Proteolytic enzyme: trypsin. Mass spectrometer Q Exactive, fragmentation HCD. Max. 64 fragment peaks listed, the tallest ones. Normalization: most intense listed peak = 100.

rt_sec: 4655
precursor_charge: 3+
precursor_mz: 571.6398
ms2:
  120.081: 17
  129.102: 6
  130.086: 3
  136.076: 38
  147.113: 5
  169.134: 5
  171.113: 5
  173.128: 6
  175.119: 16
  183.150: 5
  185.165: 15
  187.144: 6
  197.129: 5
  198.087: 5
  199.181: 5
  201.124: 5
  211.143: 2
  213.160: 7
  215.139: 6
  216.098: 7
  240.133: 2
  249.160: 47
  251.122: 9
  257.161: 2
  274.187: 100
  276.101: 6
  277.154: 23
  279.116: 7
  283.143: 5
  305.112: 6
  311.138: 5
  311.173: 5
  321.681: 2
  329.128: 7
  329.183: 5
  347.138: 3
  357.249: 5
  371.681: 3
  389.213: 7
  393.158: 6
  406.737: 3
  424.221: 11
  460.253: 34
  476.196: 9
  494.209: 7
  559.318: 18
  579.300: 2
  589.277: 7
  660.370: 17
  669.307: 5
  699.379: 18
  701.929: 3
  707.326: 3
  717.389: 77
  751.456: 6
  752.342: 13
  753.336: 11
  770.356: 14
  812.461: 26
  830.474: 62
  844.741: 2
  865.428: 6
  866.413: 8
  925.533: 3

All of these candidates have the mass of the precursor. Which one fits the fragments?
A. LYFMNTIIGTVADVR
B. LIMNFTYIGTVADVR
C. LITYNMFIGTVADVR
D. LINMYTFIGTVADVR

A: LYFMNTIIGTVADVR. Matching b and y ions: 12 for A, 8 for B, 8 for C and 8 for D.

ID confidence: near certain
Peak identities: 274.187 [y2] | 717.389 [y7] | 830.474 [y8] | 249.160 [a2] | 136.076 [imm(Y)] | 460.253 [y4] | 812.461 [y8-H2O] | 277.154 [b2] | 699.379 [y7-H2O] | 559.318 [y5] | 660.370 [y6] | 120.081 [imm(F)] | 175.119 [y1] | 770.356 [b6] | 752.342 [b6-H2O] | 424.221 [b3] | 251.122 [internal FM-CO] | 866.413 [b7-NH3] | 216.098 [internal NT] | 279.116 [internal FM] | 389.213 [y3] | 329.128 [internal MNT-H2O] | 494.209 [internal FMNT] | 393.158 [internal FMN] | 173.128 [internal TV-CO] | 865.428 [b7-H2O] | 215.139 [internal TI] | 187.144 [internal TI-CO] | 311.173 [internal NTI-H2O] | 311.138 [internal YF] | 198.087 [internal NT-H2O] | 201.124 [internal TV] | 171.113 [internal IG] | 669.307 [b5] | 197.129 [internal TI-H2O] | 283.143 [internal YF-CO] | 329.183 [internal NTI] | 406.737 [y8-H2O^2] | 347.138 [internal MNT] | 257.161 [y2-NH3] | 321.681 [y6-H2O^2]